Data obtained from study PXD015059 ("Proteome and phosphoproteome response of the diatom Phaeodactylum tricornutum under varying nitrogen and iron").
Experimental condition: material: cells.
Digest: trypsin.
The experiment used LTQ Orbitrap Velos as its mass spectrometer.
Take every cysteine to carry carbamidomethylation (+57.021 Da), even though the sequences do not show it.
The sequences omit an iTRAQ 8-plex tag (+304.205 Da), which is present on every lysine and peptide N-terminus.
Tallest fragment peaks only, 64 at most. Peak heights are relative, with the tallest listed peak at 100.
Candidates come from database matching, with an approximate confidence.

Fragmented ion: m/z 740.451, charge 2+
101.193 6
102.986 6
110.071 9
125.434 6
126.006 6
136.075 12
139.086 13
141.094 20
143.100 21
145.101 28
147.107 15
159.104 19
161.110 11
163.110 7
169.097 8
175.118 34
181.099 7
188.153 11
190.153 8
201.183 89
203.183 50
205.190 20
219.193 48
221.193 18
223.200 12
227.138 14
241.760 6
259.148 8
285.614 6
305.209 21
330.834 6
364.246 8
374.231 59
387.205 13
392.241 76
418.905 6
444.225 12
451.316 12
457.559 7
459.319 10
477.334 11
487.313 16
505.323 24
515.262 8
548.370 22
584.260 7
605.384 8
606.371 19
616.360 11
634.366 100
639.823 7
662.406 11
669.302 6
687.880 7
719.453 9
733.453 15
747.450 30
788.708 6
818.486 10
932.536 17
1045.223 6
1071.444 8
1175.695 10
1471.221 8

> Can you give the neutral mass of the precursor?
Taking the proton mass 1.00728 off the m/z and then multiplying by 2 gives 1478.887 Da.

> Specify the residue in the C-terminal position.
Residue: lysine (K).

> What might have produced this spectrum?
SIELAGGPK
Assignment confidence: 0.99

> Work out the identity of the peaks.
[(305.21, "whole tag"), (364.25, "a1"), (392.24, "b1"), (451.32, "y1"), (477.33, "a2"), (487.31, "b2-H2O"), (505.32, "b2"), (548.37, "y2"), (605.38, "y3"), (606.37, "a3"), (616.36, "b3-H2O"), (634.37, "b3"), (662.41, "y4"), (719.45, "a4"), (733.45, "y5"), (747.45, "b4"), (818.49, "b5"), (932.54, "b7")]

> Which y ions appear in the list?
y1, y2, y3, y4 and y5.

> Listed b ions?
b1, b2, b3, b4, b5 and b7.

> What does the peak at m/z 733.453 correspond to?
You are looking at y5 at m/z 733.453, which corresponds to the last 5 residues (AGGPK), charge 1+.

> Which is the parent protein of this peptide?
Plant heme peroxidase family profile domain-containing protein (PTTT1_LOCUS40768, A0A8J9TAI0), residues 134 to 142.